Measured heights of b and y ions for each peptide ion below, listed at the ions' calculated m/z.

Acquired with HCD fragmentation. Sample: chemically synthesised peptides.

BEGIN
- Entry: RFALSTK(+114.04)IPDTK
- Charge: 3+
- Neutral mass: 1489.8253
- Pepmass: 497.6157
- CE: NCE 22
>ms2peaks
460.240; 1.00 y4
502.275; 0.66 y8++
248.160; 0.51 y2
573.324; 0.42 y5
622.343; 0.40 b10++
516.303; 0.33 b8++
488.298; 0.26 b4
575.330; 0.26 b5
676.378; 0.25 b6
459.761; 0.18 b7++
408.235; 0.14 y6++
458.759; 0.11 y7++
815.462; 0.11 y6
918.516; 0.10 b7
147.113; 0.07 y1
375.214; 0.07 b3
672.867; 0.06 b11++
363.187; 0.04 y3
564.830; 0.04 b9++
916.510; 0.04 y7
1031.600; 0.04 b8
END

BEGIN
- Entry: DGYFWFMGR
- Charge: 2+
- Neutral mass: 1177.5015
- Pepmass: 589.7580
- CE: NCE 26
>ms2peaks
696.329; 1.00 y5
843.397; 0.91 y6
510.249; 0.61 y4
336.119; 0.51 b3
363.181; 0.16 y3
232.140; 0.10 y2
483.187; 0.08 b4
422.202; 0.07 y6++
669.267; 0.05 b5
1006.460; 0.04 y7
503.734; 0.03 y7++
173.056; 0.02 b2
175.119; 0.02 y1
816.335; 0.02 b6
348.668; 0.01 y5++
END

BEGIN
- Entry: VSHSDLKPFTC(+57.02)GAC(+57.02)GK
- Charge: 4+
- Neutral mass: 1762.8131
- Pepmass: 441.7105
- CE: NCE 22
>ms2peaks
492.223; 1.00 y5
555.589; 0.77 y15+++
556.790; 0.42 b10++
364.165; 0.34 y3
652.254; 0.28 y6
506.267; 0.23 b9++
435.202; 0.19 y4
665.316; 0.17 b12++
326.631; 0.15 y6++
526.226; 0.11 b5
639.310; 0.10 b6
371.529; 0.09 b10+++
246.615; 0.08 y5++
413.539; 0.08 y11+++
563.263; 0.08 y10++
204.134; 0.07 y2
499.215; 0.07 y9++
720.834; 0.07 y13++
636.806; 0.06 b11++
526.578; 0.03 y14+++
619.805; 0.03 y11++
147.113; 0.02 y1
182.586; 0.02 y3++
187.108; 0.02 b2
384.206; 0.02 b7++
520.903; 0.02 b14+++
END

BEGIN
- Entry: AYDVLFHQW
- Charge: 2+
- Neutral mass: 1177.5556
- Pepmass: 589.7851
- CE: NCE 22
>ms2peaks
944.462; 1.00 y7
730.367; 0.65 y5
617.283; 0.59 y4
350.135; 0.56 b3
235.108; 0.37 b2
829.436; 0.33 y6
449.203; 0.30 b4
470.215; 0.23 y3
562.287; 0.17 b5
974.473; 0.11 b8
554.267; 0.09 y8++
205.097; 0.08 y1
333.156; 0.06 y2
709.356; 0.05 b6
846.414; 0.04 b7
1107.526; 0.03 y8
472.735; 0.02 y7++
END

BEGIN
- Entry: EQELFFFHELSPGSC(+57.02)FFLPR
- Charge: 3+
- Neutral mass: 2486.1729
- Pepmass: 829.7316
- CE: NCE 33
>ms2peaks
1080.530; 1.00 y9
1167.562; 0.44 y10
540.768; 0.39 y9++
679.393; 0.34 y5
272.172; 0.31 y2
839.423; 0.29 y6
983.477; 0.28 y8
1280.646; 0.26 y11
532.324; 0.25 y4
175.119; 0.17 y1
385.256; 0.17 y3
773.877; 0.16 y13++
926.455; 0.16 y7
1409.688; 0.16 y12
258.108; 0.15 b2
387.151; 0.13 b3
994.480; 0.11 y16++
1115.543; 0.10 y18++
847.411; 0.04 y14++
920.946; 0.04 y15++
END

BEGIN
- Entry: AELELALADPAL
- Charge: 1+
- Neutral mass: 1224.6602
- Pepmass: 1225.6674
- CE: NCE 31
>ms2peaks
627.335; 1.00 b6
314.171; 0.65 b3
443.214; 0.55 b4
300.192; 0.54 y3
556.298; 0.48 b5
740.419; 0.27 b7
599.340; 0.24 y6
201.087; 0.23 b2
415.219; 0.21 y4
486.256; 0.08 y5
811.456; 0.08 b8
670.377; 0.06 y7
203.139; 0.05 y2
926.483; 0.03 b9
END

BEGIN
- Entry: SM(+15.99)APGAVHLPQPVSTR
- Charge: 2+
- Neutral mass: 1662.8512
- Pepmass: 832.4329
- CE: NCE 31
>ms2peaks
784.431; 1.00 y7
679.881; 0.59 y13++
1034.574; 0.46 y9
897.515; 0.28 y8
1358.754; 0.22 y13
1133.643; 0.17 y10
715.399; 0.16 y14++
235.075; 0.15 b2
880.435; 0.15 b9
559.320; 0.13 y5
767.350; 0.10 b8
306.112; 0.09 b3
1261.701; 0.08 y12
517.791; 0.07 y9++
363.199; 0.06 y3
630.292; 0.05 b7
1429.791; 0.05 y14
175.119; 0.04 y1
531.223; 0.04 b6
687.378; 0.04 y6
1204.680; 0.04 y11
567.325; 0.03 y10++
602.844; 0.02 y11++
END

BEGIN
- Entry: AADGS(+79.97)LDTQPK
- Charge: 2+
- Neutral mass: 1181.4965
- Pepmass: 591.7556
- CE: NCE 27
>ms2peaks
244.166; 1.00 y2
588.299; 0.86 y5
143.081; 0.68 b2
1040.430; 0.66 y9
868.381; 0.36 y7
258.108; 0.33 b3
556.237; 0.31 y10++
925.403; 0.31 y8
701.383; 0.30 y6
473.272; 0.24 y4
520.718; 0.20 y9++
147.113; 0.18 y1
315.130; 0.13 b4
END

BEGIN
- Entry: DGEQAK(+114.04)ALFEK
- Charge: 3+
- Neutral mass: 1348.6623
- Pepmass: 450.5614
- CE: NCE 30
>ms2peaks
607.345; 1.00 y5
423.224; 0.81 y3
536.308; 0.54 y4
147.113; 0.48 y1
276.155; 0.30 y2
302.098; 0.21 b3
501.194; 0.20 b5
173.056; 0.19 b2
425.245; 0.12 y6++
430.157; 0.11 b4
460.764; 0.10 y7++
849.483; 0.08 y6
920.520; 0.08 y7
814.369; 0.06 b7
589.314; 0.05 y9++
268.658; 0.04 y4++
617.825; 0.03 y10++
304.176; 0.02 y5++
END

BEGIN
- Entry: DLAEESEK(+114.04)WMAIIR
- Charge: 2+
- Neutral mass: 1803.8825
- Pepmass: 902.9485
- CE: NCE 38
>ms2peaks
789.444; 1.00 y6
229.118; 0.90 b2
1247.656; 0.79 y9
603.365; 0.56 y5
1031.582; 0.55 y7
1376.699; 0.46 y10
175.119; 0.42 y1
300.155; 0.39 b3
472.324; 0.36 y4
1160.625; 0.36 y8
288.203; 0.27 y2
1505.742; 0.24 y11
401.287; 0.22 y3
1576.779; 0.15 y12
429.198; 0.06 b4
558.241; 0.05 b5
END